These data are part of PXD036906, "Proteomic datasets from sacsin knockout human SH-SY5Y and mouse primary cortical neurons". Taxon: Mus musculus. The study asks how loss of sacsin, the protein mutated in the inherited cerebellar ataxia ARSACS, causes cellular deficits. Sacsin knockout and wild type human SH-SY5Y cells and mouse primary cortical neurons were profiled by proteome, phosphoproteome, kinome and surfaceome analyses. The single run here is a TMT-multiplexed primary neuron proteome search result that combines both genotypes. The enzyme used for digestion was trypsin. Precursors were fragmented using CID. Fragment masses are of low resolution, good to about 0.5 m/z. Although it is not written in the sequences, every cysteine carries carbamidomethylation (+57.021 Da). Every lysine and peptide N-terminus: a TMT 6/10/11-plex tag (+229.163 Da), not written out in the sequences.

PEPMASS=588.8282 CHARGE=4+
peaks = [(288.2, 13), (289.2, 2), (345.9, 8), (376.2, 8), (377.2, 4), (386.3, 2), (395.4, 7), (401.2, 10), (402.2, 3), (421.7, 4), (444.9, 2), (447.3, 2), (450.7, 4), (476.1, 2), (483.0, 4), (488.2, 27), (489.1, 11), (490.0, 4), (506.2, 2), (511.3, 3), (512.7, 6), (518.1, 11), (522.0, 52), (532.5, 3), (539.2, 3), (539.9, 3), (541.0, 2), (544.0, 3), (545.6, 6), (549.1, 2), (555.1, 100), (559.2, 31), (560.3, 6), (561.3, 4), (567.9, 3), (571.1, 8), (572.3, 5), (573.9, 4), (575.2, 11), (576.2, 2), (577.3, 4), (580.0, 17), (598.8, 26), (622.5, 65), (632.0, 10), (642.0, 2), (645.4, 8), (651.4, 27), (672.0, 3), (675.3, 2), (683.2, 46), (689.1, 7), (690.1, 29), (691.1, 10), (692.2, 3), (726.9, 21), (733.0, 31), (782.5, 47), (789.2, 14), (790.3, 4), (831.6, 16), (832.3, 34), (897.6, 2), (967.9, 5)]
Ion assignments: 288.2: y2; 401.2: y3; 488.2: y4; 559.2: y5; 690.1: y6; 345.9: y6++; 789.2: y7; 575.2: b8++; 632.0: b9++; 733.0: b11++; 782.5: b12++; 832.3: b13++; 897.6: b14++; 402.2: y3 isotope; 489.1: y4 isotope; 560.3: y5 isotope; 691.1: y6 isotope; 790.3: y7 isotope
ID: VQHQDALQISDVVMASLLR
Chance of being right: 99%
Modified residues: only the fixed ones; Formula: C99[13C]4H175N28[15N]O31S; Theoretical neutral mass: 2351.2834 Da; Precursor mass error: +0.1 ppm; Matched intensity: 37%; Source protein: Importin subunit beta-1 (Kpnb1, P70168); Residues: 595-613; Organism: Mus musculus; Observed mass: 2351.284 Da